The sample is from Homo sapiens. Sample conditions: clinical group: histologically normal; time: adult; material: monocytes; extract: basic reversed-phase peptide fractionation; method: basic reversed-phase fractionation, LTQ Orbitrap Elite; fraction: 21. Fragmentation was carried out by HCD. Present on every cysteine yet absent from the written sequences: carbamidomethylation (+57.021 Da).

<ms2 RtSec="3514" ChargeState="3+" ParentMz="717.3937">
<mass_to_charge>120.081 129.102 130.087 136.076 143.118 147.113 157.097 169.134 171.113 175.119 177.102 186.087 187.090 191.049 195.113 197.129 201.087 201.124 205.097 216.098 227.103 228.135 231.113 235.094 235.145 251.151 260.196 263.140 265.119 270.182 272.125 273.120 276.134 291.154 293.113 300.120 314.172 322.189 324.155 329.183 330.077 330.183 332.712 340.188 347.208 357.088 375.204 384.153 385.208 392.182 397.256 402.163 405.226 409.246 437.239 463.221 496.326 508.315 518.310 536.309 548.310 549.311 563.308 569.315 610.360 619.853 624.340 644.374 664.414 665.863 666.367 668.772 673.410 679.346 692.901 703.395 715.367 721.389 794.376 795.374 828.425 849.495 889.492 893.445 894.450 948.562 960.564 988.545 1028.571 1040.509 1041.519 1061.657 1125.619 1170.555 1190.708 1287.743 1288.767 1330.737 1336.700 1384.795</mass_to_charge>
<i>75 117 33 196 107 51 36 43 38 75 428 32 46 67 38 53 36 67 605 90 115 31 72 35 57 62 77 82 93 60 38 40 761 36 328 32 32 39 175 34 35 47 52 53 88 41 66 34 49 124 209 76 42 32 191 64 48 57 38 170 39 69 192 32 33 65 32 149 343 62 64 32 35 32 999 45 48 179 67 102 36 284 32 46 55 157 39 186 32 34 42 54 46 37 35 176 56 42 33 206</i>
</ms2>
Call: GFAVYEVPPELVGQPAVHLK (very high)
Modified residues: none; Formula: C102H156N24O27; Theoretical neutral mass: 2149.1572 Da; Error: +1.0 ppm; Explained intensity: 71%; Backbone bonds with an ion: 13 of 19; Organism: Homo sapiens; Order not fixed by the main ion series: G1-F2, Y5-V7, P9-E10, G13-Q14, P15-A16
Peaks accounted for: 692.901: y13^2 | 276.134: b3 | 205.097: b2 | 177.102: a2 | 664.414: y6 | 293.113: int YE | 849.495: y8 | 397.256: y3 | 1384.795: y13 | 136.076: immonium Y | 437.239: int PPEL | 1287.743: y12 | 324.155: int PPE | 536.309: int PPELV | 948.562: y9 | 644.374: y12^2 | 392.182: int VYE | 129.102: y1-H2O | 227.103: int PE | 143.118: int AV-CO | 265.119: int YE-CO | 347.208: a4 | 263.140: int VY | 260.196: y2 | 120.081: immonium F | 375.204: b4 | 463.221: int AVYE | 251.151: int HL | 270.182: int LVG | 235.145: int VY-CO | 1061.657: y10 | 197.129: int VP | 340.188: int PEL | 332.712: y6^2 | 147.113: y1 | 496.326: y4 | 169.134: int VP-CO | 405.226: int PAVH | 195.113: int PP | 171.113: int AV | 518.310: int PAVHL | 157.097: int VG | 130.087: y1-NH3 | 186.087: int GQ | 624.340: int PELVGQ